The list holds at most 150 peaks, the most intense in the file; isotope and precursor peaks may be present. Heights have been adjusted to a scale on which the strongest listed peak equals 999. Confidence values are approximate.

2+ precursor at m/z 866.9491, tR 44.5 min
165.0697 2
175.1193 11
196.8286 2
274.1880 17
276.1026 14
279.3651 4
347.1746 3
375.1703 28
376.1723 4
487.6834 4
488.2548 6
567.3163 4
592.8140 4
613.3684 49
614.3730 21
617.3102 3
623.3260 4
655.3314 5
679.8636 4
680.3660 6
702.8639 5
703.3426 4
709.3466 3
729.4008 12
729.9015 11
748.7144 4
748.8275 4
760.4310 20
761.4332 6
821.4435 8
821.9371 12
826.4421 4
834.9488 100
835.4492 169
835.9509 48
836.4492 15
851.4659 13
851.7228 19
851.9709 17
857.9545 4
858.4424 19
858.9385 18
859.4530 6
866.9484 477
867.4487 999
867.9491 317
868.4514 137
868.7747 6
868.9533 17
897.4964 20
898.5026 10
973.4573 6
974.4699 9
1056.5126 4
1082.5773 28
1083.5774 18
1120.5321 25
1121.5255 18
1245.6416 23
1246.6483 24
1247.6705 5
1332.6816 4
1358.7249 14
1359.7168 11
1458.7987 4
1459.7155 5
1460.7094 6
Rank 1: M(ox)QVLYGQHFPIEVR, 0.99
Share of listed intensity explained: 44%
Cleavages seen: 9 of 13
Source protein: Signal transducer and activator of transcription 5A (STAT5A, P42229)
Residues: 18-31
Protein's organism: Homo sapiens
Fragment matches: y1 175.1193, y2 274.1880, b2 276.1026, a3 347.1746, b3 375.1703, b3 13C 376.1723, b4 488.2548, y5 613.3684, y5 13C 614.3730, y10²⁺ 623.3260, y11²⁺ 679.8636, y11²⁺ 13C 680.3660, y12²⁺ 729.4008, y12²⁺ 13C 729.9015, y6 760.4310, y6 13C 761.4332, precursor-CH4SO²⁺ 834.9488, precursor-CH4SO²⁺ 13C 835.4492, precursor-CH4SO²⁺ 13C2 835.9509, precursor-CH4SO²⁺ 13C3 836.4492, precursor-NH3²⁺ 858.4424, precursor-NH3²⁺ 13C 858.9385, precursor²⁺ 866.9484, y7 897.4964, y7 13C 898.5026, b8 973.4573, y9 1082.5773, y9 13C 1083.5774, b9 1120.5321, b9 13C 1121.5255, y10 1245.6416, y10 13C 1246.6483, y11 1358.7249, y11 13C 1359.7168, b12 1459.7155, b12 13C 1460.7094

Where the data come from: The material is from Homo sapiens. Fragment ions were generated by HCD.